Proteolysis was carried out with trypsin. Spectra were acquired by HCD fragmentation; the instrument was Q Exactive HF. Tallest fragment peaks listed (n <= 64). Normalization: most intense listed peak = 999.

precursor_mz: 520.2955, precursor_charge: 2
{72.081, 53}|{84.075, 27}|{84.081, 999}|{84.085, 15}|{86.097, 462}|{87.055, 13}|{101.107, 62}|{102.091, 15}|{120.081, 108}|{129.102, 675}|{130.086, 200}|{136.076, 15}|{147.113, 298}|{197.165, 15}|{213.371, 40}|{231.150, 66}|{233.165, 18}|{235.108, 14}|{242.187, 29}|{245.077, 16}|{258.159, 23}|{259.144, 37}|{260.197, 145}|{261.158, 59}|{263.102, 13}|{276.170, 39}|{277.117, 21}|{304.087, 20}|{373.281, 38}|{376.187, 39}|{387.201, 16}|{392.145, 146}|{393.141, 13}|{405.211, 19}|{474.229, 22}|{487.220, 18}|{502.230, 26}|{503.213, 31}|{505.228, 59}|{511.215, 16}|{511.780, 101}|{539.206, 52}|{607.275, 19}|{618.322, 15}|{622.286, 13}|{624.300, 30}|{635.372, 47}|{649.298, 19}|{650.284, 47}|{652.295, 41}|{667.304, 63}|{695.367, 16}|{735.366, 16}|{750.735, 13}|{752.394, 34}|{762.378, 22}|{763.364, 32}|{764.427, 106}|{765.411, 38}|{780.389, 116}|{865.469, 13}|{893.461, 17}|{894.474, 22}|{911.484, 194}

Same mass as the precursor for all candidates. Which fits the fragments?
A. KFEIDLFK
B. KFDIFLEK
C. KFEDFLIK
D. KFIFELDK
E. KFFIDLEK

C, namely KFEDFLIK.

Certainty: high, 99%
Ions assigned:
| m/z | ion |
|---|---|
| 84.081 | immonium K-17 |
| 129.102 | y1-18 |
| 86.097 | immonium L/I |
| 147.113 | y1 |
| 130.086 | y1-17 |
| 911.484 | y7 |
| 392.145 | int. FED |
| 260.197 | y2 |
| 780.389 | b6 |
| 120.081 | immonium F |
| 764.427 | y6 |
| 511.780 | precursor-17^2 |
| 667.304 | b5 |
| 101.107 | a1 |
| 505.228 | int. EDFL |
| 261.158 | int. FL |
| 635.372 | y5 |
| 650.284 | b5-17 |
| 276.170 | b2 |
| 376.187 | int. DFL |
| 373.281 | y3 |
| 259.144 | b2-17 |
| 752.394 | a6 |
| 763.364 | b6-17 |
| 503.213 | b4-17 |
| 242.187 | y2-18 |
| 502.230 | b4-18 |
| 258.159 | b2-18 |
| 894.474 | y7-17 |
| 762.378 | b6-18 |
| 277.117 | int. FE |
| 405.211 | b3 |
| 649.298 | b5-18 |
| 233.165 | int. FL-28 |
| 893.461 | b7 |
| 245.077 | int. ED |
| 387.201 | b3-18 |
| 235.108 | int. DF-28 |
| 263.102 | int. DF |